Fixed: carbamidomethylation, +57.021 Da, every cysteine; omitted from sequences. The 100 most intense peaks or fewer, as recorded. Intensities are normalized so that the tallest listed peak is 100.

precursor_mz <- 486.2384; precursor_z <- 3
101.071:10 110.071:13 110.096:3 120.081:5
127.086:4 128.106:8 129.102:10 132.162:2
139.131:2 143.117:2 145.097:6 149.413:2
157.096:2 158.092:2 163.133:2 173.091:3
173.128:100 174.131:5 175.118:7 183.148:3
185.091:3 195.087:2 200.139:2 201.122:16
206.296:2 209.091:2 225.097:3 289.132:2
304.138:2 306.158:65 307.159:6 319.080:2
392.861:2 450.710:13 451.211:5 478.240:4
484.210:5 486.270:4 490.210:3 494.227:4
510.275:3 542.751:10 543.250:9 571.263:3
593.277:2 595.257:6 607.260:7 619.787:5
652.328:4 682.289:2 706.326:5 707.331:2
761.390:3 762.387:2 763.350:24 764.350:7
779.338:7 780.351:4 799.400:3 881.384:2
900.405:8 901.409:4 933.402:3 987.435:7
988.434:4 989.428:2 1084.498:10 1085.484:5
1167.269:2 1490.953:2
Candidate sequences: {"TVATPSHGVWDMR": "99%"}
Modifications: none
Chemical formula: C63H97N19O19S
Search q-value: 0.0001
From protein: Protein argonaute-3 (AGO3, Q9H9G7)
Location: 427-439
Observed mass: 1455.693 Da
Peak annotations: y_1 = 175.118, y_2 = 306.158, y_4 = 607.260, y_4++ = 304.138, y_5 = 706.326, y_6 = 763.350, y_7 = 900.405, y_7++ = 450.710, y_8 = 987.435, y_8++ = 494.227, y_9 = 1084.498, y_9++ = 542.751, y_10++ = 593.277, b_2 = 201.122, y_1-NH3 = 158.092, y_2-NH3 = 289.132, y_11-H2O++ = 619.787, a_2 = 173.128, internal GV-CO = 129.102, internal AT-CO = 145.097, internal GV = 157.096, internal AT = 173.091, internal PS = 185.091, internal HG = 195.087, internal SH = 225.097, internal PSHGV = 478.240, H immonium = 110.071, a_2 isotope = 174.131, y_2 isotope = 307.159, y_7++ isotope = 451.211, y_9++ isotope = 543.250, y_5 isotope = 707.331, y_6 isotope = 764.350, y_7 isotope = 901.409, y_8 isotope = 988.434, y_8 2nd isotope = 989.428

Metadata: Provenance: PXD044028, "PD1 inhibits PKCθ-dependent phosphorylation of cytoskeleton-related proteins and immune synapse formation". Source species: Homo sapiens. The study asks which intracellular pathways PD1 engagement targets in primary human T cells, using phosphoproteomics and PKCθ co-immunoprecipitation. These runs are PKCθ immunoprecipitates from CD4 T cells triggered with TCR-stimulatory beads carrying PDL1 (PD1 triggering) or a control protein (TACI). Sample details: material: primary CD4 T cells; extract: anti-PKCθ immunoprecipitation. The digestion used trypsin.